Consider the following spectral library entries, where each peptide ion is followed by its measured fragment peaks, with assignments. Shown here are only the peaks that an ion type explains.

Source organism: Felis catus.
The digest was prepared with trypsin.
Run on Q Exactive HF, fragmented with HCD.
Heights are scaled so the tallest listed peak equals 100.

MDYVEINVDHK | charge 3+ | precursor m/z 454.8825
102.055 (20) "imm(E)",
104.053 (79) "imm(M)",
110.071 (71) "imm(H)",
129.102 (50) "y(1)-H2O",
136.076 (100) "imm(Y)",
147.112 (29) "y(1)",
247.074 (24) "b(2)",
251.100 (86) "internal-DY-CO",
279.095 (30) "internal-DY",
284.172 (28) "y(2)",
399.197 (20) "y(3)",
410.134 (19) "b(3)",
612.304 (47) "y(5)",
725.398 (21) "y(6)",
847.376 (15) "b(7)-H2O",
854.440 (16) "y(7)"
P(correct): 0.99